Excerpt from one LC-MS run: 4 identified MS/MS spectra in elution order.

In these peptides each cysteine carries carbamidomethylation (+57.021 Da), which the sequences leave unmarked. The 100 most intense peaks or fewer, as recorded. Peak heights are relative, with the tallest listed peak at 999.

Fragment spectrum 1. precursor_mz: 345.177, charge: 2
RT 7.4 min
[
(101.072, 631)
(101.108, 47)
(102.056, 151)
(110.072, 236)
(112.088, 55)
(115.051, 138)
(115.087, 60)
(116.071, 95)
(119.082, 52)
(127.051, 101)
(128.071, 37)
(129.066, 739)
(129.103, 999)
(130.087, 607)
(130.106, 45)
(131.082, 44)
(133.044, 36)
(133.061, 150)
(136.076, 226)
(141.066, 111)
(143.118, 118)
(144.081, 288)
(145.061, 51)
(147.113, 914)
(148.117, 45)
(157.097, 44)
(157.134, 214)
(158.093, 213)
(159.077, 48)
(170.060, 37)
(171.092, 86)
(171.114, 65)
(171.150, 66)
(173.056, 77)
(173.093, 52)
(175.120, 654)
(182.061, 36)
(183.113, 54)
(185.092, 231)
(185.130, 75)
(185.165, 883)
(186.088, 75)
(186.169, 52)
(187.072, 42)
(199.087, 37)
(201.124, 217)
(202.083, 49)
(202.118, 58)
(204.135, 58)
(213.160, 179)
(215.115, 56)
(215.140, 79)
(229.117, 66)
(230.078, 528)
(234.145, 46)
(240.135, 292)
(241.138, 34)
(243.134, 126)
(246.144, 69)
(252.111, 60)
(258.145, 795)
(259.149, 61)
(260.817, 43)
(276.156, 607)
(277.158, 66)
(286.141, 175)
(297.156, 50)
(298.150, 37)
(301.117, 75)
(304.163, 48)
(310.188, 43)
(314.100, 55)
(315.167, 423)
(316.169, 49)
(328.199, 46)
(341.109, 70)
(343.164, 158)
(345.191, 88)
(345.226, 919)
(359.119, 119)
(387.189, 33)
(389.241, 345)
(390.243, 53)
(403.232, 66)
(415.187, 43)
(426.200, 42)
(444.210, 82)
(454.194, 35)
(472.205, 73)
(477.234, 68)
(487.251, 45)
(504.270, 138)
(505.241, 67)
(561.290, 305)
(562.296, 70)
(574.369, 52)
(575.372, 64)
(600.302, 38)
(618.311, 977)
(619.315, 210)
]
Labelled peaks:
- y1 +K, 147.113
- y2 +E, 276.156
- y3 +I, 389.241
- y4 +D, 504.270
- y5 +G, 561.290
- y6 +G, 618.311
- b2 +AG, 129.066
- b3 +G, 186.088
- b4 +D, 301.117
- y1-18, 129.103
- y1-17, 130.087
- y2-18, 258.145
- y6-18, 600.302
- a2, 101.072
- a3, 158.093
- internal GGD, 230.078
- internal GDI, 286.141
- internal GGDI, 343.164
- internal GDIE, 415.187
- immonium K, 101.108
- immonium E, 102.056
- y1-18+i, 130.106
- y1+i, 148.117
- y2-18+i, 259.149
- y2+i, 277.158
- y3+i, 390.243
- y5+i, 562.296
- y6+i, 619.315
Interpretation: AGGDIEK
Match probability: 0.98
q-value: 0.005

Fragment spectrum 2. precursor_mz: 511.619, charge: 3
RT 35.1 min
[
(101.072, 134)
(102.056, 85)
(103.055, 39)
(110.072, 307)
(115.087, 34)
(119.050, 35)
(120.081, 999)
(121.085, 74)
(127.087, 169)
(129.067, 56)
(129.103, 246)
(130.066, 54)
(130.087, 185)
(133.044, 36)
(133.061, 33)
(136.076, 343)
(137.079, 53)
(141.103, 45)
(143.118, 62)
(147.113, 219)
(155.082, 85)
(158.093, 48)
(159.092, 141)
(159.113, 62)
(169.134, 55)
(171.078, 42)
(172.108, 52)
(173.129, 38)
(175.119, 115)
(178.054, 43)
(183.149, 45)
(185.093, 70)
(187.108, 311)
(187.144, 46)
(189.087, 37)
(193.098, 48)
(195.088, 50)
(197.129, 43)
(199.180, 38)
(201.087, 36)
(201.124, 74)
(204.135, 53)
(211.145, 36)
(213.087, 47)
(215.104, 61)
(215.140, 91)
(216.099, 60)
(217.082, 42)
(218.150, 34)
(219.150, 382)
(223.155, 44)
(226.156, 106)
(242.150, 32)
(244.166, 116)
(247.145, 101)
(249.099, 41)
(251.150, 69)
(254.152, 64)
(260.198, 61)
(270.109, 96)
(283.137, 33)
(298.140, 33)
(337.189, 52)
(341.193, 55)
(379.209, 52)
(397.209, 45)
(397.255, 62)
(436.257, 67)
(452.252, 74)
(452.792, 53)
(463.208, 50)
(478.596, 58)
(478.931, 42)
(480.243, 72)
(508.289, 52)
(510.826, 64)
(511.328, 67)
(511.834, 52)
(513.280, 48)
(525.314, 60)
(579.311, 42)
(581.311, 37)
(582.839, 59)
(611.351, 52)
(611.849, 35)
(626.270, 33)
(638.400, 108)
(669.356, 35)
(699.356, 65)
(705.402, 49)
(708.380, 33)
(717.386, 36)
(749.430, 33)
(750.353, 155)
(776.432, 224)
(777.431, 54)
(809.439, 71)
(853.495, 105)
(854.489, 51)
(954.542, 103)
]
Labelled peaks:
- y1 +K, 147.113
- y2 +L, 260.198
- y3 +H, 397.255
- y4 +Q, 525.314
- y5 +L, 638.400
- y7 +SQ, 853.495
- y8 +T, 954.542
- y10^2 +PL, 582.839
- y11^2 +G, 611.351
- y13^2 +PD, 717.386
- y13^3, 478.596
- b2 +VP, 197.129
- b6, 579.311
- y1-18, 129.103
- y1-17, 130.087
- y4-17, 508.289
- y6-17, 749.430
- y13-18^2, 708.380
- a2, 169.134
- immonium Q, 101.072
- immonium H, 110.072
- y13^3+i, 478.931
- y11^2+i, 611.849
Interpretation: VPDGPLTSQLQHLK
Match probability: 0.99
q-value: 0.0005

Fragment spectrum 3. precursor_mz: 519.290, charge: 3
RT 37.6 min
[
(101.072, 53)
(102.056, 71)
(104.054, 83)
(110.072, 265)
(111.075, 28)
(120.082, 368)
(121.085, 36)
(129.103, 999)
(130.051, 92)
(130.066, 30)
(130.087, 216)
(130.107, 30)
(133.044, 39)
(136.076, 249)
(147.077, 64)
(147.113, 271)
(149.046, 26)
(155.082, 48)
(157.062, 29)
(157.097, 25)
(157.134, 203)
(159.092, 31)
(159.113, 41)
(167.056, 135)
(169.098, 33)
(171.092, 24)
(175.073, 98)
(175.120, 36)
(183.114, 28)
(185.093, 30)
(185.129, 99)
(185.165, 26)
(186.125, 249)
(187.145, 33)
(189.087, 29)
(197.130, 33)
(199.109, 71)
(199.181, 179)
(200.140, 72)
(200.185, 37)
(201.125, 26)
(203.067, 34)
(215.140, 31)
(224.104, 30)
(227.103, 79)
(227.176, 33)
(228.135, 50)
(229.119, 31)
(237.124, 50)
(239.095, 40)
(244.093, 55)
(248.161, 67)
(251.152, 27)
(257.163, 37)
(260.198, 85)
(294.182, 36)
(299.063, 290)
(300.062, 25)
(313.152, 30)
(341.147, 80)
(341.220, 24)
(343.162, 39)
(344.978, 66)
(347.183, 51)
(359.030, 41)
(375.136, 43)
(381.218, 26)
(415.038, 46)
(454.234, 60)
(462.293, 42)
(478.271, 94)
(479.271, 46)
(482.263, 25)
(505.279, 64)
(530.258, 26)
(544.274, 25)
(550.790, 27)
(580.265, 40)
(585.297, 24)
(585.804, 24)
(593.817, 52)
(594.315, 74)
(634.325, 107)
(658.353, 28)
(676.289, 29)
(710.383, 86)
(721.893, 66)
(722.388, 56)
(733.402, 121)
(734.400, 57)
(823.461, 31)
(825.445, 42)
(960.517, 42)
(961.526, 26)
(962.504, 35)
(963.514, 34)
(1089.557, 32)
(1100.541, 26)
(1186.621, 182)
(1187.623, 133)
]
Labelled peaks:
- y1 +K, 147.113
- y2 +I, 260.198
- y4 +NM, 505.279
- y5 +E, 634.325
- y6 +V, 733.402
- y8 +NI, 960.517
- y9 +E, 1089.557
- y10 +P, 1186.621
- y10^2, 593.817
- y13^2 +AGK, 721.893
- b2 +IA, 185.129
- b7, 710.383
- b8 +I, 823.461
- y1-18, 129.103
- y1-17, 130.087
- y10-17^2, 585.297
- b7-17^2, 347.183
- a2, 157.134
- internal AGK, 257.163
- internal PEN, 341.147
- internal VEN, 343.162
- internal ENM, 375.136
- internal PENI, 454.234
- immonium E, 102.056
- immonium M, 104.054
- y10-17^2+i, 585.804
- y10^2+i, 594.315
- y13^2+i, 722.388
- y6+i, 734.400
- y8+i, 961.526
- y10+i, 1187.623
Interpretation: IAGKPENIVENMIK
Match probability: 0.99
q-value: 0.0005

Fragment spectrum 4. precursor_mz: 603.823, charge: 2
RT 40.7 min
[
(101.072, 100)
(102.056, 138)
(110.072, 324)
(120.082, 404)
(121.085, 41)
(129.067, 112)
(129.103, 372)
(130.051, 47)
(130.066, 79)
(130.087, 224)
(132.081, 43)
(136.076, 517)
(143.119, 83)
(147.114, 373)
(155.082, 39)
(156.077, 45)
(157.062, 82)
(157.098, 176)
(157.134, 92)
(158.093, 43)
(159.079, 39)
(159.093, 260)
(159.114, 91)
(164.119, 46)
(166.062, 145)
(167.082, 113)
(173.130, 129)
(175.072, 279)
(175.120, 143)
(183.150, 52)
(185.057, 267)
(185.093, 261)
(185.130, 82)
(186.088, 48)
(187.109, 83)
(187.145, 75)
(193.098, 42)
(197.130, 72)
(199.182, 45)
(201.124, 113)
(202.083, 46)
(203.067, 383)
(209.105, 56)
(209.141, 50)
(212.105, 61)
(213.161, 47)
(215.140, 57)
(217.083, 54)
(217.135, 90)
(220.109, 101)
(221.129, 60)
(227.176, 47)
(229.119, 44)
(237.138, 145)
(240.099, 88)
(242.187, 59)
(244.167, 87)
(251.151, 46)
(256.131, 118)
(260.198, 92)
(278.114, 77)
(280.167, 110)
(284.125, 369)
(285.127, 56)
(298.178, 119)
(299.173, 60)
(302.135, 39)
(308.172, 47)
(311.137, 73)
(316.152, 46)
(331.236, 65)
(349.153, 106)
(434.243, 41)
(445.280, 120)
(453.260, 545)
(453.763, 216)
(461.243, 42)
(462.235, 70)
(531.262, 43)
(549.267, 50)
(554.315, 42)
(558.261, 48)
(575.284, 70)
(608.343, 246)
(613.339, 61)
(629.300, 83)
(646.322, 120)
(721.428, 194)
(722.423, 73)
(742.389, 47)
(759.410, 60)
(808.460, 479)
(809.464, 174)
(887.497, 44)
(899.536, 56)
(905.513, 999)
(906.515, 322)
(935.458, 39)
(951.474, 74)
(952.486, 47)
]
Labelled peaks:
- y1 +K, 147.114
- y2 +L, 260.198
- y3 +A, 331.236
- y4 +N, 445.280
- y5 +Y, 608.343
- y6 +I, 721.428
- y7 +S, 808.460
- y8 +P, 905.513
- y8^2, 453.260
- b2 +DS, 203.067
- b3 +V, 302.135
- y1-18, 129.103
- y1-17, 130.087
- y2-18, 242.187
- y8-18, 887.497
- b2-18, 185.057
- b3-18, 284.125
- a2, 175.072
- internal PS-28, 157.098
- internal AL-28, 157.134
- internal NA-28, 158.093
- internal SV-28, 159.114
- internal PS-18, 167.082
- internal SI-28, 173.130
- internal PS, 185.093
- internal AL, 185.130
- internal NA, 186.088
- internal SV, 187.109
- internal VP, 197.130
- internal SI, 201.124
- internal YN, 278.114
- internal PSI-18, 280.167
- internal PSI, 298.178
- internal NAL, 299.173
- internal YNA, 349.153
- internal PSIY, 461.243
- internal IYNA, 462.235
- internal PSIYN, 575.284
- internal PSIYNA, 646.322
- immonium Y, 136.076
- b3-18+i, 285.127
- y8^2+i, 453.763
- y7+i, 809.464
- y8+i, 906.515
Interpretation: DSVPSIYNALK
Match probability: 0.99
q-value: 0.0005

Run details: The protein sample was treated with trypsin for digestion. Measured on Q Exactive HF (HCD).